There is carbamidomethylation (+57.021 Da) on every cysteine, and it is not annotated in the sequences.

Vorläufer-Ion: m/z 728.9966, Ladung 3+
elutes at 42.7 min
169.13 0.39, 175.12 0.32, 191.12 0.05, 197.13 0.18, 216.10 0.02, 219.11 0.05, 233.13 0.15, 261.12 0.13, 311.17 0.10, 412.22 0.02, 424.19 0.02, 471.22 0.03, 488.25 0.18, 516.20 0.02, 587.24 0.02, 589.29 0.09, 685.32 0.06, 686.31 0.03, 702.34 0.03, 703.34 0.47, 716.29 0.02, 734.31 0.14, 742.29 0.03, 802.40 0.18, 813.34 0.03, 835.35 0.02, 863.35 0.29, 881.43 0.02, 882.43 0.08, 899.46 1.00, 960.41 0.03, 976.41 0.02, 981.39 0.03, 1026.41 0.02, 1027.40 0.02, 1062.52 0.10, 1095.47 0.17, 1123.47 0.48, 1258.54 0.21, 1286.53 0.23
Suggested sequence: FAERDDEPYYPVNTPTDR
How sure: near certain, 99%
Competing matches: n/a
Mass error: -3.7 ppm
Matched intensity: 96%
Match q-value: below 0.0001
Measured neutral mass: 2183.968 Da
Order taken from the database: F1-A2, E3-D6, P15-D17
Peak labels:
ion	m/z
internal-PV-CO	169.13
y1	175.12
a2	191.12
internal-PV	197.13
internal-NT	216.10
b2	219.11
internal-PY-CO	233.13
internal-PY	261.12
internal-PVN	311.17
internal-PVNT	412.22
internal-PYY	424.19
y4-NH3	471.22
y4	488.25
internal-ERDD	516.20
y5	589.29
y6-H2O	685.32
y6-NH3	686.31
y6	703.34
b6-H2O	716.29
b6	734.31
y7	802.40
a7	835.35
b7	863.35
y8-NH3	882.43
y8	899.46
b8	960.41
y9	1062.52
a9	1095.47
b9	1123.47
a10	1258.54
b10	1286.53

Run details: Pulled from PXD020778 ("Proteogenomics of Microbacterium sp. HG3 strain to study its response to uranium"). The specimen is from Microbacterium sp. Recorded for this sample: strain: HG3. Protein cleavage by trypsin. The measurements were made on Q Exactive HF.